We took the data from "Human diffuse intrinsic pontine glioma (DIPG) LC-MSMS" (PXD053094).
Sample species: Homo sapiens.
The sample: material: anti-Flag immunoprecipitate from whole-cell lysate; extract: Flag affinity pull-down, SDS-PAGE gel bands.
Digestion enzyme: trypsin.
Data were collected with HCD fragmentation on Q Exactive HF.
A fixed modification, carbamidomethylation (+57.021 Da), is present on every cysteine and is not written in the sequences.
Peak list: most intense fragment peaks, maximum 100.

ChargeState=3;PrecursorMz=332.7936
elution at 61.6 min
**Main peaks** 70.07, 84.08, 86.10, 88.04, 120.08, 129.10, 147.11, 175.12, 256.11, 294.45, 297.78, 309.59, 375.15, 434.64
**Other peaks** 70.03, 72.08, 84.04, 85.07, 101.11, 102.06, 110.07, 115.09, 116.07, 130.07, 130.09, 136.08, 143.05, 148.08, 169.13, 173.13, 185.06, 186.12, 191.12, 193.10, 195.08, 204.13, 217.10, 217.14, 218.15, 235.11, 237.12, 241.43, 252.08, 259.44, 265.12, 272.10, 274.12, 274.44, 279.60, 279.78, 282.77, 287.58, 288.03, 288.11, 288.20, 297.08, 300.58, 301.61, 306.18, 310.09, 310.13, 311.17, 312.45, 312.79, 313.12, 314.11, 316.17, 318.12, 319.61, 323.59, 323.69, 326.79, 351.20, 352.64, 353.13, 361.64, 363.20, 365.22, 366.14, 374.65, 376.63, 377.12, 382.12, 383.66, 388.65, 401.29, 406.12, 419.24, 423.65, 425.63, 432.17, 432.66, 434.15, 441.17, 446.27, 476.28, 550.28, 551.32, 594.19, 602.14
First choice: DDFTEFGK + a calcium ion in place of two protons (+37.947 Da) (site open)
P(correct): 90%
Also possible: nothing close
Organism: Homo sapiens
Neutral mass: 995.359 Da
Annotated peaks:
84.08  imm(K-NH3)
88.04  a1
101.11  imm(K)
120.08  imm(F)
129.10  y1-H2O
130.09  y1-NH3
147.11  y1
186.12  y2-H2O
204.13  y2
256.11  y6 3+
294.45  y7 3+
301.61  y5-NH3 2+
310.13  y5 2+
326.79  prec-H2O 3+
351.20  y3
374.65  y6-H2O 2+
375.15  y6-NH3 2+
383.66  y6 2+
432.17  y7-H2O 2+
432.66  y7-NH3 2+
441.17  y7 2+